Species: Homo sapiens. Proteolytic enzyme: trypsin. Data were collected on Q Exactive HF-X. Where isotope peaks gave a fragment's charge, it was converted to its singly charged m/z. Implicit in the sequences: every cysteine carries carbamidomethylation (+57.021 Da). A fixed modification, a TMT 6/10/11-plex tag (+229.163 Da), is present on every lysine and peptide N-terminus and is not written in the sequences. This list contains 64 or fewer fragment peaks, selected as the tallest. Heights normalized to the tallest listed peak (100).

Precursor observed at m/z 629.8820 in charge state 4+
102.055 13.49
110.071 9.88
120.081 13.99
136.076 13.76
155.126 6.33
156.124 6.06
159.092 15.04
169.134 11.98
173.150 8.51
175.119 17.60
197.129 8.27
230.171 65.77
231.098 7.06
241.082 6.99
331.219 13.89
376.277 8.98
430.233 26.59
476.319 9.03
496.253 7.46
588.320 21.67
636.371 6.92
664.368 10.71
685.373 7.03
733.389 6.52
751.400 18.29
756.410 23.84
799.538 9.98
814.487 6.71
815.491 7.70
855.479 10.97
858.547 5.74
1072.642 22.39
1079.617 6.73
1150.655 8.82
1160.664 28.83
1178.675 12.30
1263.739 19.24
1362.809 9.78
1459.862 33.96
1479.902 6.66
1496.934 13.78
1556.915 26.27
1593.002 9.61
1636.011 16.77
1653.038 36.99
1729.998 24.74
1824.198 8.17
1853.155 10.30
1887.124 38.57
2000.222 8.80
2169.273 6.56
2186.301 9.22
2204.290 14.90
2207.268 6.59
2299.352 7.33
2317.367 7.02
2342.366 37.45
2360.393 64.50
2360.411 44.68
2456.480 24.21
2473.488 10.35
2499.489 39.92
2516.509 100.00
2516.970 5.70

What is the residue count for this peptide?
Its length is 15 residues.

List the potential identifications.
TWFSIPEKNRPLKGR
Conf.: confident, 99%

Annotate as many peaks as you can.
2516.509 precursor | 230.171 cleaved tag | 1653.038 y10 | 751.400 b4 | 175.119 y1 | 1636.011 y10-NH3 | 159.092 immonium W | 120.081 immonium F | 331.219 b1 | 102.055 immonium E | 664.368 b3 | 1853.155 y12 | 799.538 y5 | 2186.301 y14 | 476.319 y8³⁺ | 2000.222 y13 | 636.371 a3 | 2169.273 y14-NH3 | 733.389 b4-H2O

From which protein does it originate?
Dihydrofolate reductase (DHFR, P00374), residues 57 to 71.

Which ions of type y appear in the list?
y1, y5, y8, y10, y12, y13 and y14.

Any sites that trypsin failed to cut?
2 (after K8 and K13).

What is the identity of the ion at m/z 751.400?
The peak at m/z 751.400 belongs to b4, i.e. the first 4 residues (TWFS), charge 1+.